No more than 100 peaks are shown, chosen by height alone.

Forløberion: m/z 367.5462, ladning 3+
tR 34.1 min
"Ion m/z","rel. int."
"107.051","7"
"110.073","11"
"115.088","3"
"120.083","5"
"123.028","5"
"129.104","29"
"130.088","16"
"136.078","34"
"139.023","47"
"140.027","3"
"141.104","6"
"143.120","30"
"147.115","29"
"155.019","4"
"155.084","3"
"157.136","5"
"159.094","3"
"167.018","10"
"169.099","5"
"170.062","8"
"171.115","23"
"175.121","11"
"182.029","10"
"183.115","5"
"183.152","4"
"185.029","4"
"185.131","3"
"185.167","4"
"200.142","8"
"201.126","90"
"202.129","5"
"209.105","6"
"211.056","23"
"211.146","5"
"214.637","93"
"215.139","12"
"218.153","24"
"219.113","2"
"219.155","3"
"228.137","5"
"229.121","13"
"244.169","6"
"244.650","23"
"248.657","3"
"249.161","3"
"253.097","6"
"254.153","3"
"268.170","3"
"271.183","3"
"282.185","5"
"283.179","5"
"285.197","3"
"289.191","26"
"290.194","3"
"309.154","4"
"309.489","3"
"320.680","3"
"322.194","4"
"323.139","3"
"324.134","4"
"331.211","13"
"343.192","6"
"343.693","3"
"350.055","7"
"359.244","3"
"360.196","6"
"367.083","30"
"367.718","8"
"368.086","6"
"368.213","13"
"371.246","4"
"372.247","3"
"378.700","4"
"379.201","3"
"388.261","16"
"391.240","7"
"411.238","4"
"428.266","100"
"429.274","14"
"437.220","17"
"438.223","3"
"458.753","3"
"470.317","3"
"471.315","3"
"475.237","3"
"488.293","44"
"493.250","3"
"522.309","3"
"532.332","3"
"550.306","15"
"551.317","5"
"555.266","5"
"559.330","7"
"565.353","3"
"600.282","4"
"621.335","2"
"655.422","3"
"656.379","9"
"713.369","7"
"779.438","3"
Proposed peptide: LAHDLYVAAK, almost certain
Elemental formula: C51H81N13O14; Precursor error: +12.9 ppm; Bonds covered: 8 of 9; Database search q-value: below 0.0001; Observed mass: 1099.617 Da
Peaks accounted for: 110.073 H immonium, 129.104 y1-H2O, 130.088 y1-NH3, 136.078 Y immonium, 147.115 y1, 157.136 a2, 185.131 b2, 200.142 y2-H2O, 201.126 y2-NH3, 202.129 y2-NH3 13C, 218.153 y2, 219.113 b4++, 219.155 y2 13C, 289.191 y3, 290.194 y3 13C, 322.194 b3, 324.134 int(AHD), 388.261 y4, 437.220 b4, 438.223 b4 13C, 458.753 y8++, 522.309 a5, 550.306 b5, 713.369 b6, 779.438 y7

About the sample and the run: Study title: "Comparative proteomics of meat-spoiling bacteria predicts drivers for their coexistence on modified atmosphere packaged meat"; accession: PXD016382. Experimental condition: material: bacterial cells; medium: meat simulation medium; time: exponential growth phase. The proteins were cleaved with trypsin. Fragment spectra were generated by HCD and measured on Q Exactive HF-X.